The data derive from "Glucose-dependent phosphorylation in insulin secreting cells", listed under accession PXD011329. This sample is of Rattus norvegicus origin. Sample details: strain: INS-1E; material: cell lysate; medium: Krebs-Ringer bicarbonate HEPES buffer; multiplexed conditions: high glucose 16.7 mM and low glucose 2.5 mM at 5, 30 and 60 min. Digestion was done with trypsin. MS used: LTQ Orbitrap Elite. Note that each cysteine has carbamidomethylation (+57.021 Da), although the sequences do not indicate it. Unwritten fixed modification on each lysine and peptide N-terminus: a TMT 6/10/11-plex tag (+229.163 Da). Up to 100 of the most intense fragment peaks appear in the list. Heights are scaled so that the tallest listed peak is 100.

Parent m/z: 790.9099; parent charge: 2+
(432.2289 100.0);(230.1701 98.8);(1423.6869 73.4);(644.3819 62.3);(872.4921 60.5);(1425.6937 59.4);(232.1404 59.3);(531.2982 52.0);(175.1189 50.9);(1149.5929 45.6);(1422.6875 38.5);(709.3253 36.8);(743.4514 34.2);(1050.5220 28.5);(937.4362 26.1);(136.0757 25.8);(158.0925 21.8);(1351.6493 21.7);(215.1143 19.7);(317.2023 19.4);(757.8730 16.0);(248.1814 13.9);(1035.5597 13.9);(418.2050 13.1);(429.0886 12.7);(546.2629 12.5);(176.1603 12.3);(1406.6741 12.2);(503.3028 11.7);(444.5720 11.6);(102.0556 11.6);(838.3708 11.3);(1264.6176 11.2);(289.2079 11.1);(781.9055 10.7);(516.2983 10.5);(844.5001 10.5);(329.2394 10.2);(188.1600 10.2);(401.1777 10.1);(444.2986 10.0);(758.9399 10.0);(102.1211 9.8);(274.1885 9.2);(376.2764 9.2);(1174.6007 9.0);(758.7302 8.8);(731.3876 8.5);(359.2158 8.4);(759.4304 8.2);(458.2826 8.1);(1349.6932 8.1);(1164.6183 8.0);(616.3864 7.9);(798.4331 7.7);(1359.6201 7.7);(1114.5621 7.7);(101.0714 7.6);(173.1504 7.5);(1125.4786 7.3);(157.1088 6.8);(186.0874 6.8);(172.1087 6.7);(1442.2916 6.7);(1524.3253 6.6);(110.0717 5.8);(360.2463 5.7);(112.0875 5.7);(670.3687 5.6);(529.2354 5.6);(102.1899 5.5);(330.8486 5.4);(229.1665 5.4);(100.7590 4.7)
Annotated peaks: 175.1189 y1+ +R, 232.1404 y2+ +G, 418.2050 y4+ +GE, 546.2629 y5+ +Q, 709.3253 y6+ +Y, 838.3708 y7+ +E, 937.4362 y8+ +V, 1050.5220 y9+ +L, 1149.5929 y10+ +V, 1264.6176 y11+ +D, 317.2023 b1+ +S, 432.2289 b2+ +D, 531.2982 b3+ +V, 644.3819 b4+ +L, 743.4514 b5+ +V, 872.4921 b6+ +E, 1035.5597 b7+ +Y, 157.1088 y1-H2O+, 158.0925 y1-NH3+, 215.1143 y2-NH3+, 401.1777 y4-NH3+, 529.2354 y5-NH3+, 289.2079 a1+, 503.3028 a3+, 616.3864 a4+, 844.5001 a6+, 781.9055 prec-H2O++, 186.0874 int. QG, 101.0714 immonium Q, 102.0556 immonium E, 112.0875 immonium R-NH3, 136.0757 immonium Y, 230.1701 tag ion
Candidate peptides: {"SDVLVEYQGEGR": "99%"}
Modified residues: only the fixed ones
Precursor error: +0.5 ppm
Share of listed intensity explained: 64%
Bonds covered: 10 of 11
Residues the ladder does not order: G9-E10